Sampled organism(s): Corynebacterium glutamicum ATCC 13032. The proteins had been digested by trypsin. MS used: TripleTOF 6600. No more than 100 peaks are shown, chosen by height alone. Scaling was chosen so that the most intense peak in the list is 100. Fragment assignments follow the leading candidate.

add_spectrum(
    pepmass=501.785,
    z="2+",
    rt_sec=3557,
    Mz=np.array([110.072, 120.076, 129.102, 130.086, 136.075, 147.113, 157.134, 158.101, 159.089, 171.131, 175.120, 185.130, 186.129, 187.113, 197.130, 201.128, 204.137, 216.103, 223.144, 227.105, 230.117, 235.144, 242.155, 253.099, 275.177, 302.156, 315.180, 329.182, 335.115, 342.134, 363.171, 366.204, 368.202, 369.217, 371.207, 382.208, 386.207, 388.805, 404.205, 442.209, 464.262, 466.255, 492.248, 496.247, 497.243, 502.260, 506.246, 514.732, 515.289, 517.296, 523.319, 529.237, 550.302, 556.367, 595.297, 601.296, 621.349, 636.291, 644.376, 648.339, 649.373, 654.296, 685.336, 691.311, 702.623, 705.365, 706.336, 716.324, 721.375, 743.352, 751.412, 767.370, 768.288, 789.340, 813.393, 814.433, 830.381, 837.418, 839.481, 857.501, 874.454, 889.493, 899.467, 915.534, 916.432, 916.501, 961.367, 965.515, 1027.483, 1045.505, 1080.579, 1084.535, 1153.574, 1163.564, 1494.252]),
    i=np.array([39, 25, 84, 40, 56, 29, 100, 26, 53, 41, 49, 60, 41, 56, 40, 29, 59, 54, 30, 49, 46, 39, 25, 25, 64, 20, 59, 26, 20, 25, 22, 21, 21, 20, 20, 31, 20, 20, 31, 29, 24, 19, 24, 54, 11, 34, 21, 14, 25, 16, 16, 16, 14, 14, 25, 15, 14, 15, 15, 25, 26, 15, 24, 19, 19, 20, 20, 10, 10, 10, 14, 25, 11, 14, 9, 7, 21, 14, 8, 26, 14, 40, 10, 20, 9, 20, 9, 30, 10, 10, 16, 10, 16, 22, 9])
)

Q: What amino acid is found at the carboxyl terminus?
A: Lysine, i.e. K.

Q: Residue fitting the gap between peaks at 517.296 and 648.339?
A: The peaks are 131.043 apart, matching methionine (M) with residue mass 131.040.

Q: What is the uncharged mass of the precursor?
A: Neutral mass = 2 × (m/z − 1.00728) = 1001.555 Da.

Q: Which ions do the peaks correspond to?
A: y_1 147.113 | y_3 275.177 | y_5 517.296 | y_6 648.339 | y_7 705.365 | y_9 889.493 | b_2 185.130 | y_1-H2O 129.102 | y_1-NH3 130.086 | y_2-NH3 201.128 | y_4-H2O 386.207 | a_2 157.134

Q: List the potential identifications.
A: IALGMLEGAK (confidence 99%)

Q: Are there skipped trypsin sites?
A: No missed cleavages.

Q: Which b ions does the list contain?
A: b2.

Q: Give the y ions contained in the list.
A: y1, y3, y5, y6, y7 and y9.

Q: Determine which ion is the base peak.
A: For m/z 157.134, the assignment is a_2: the first 2 residues (IA), charge 1+, minus CO.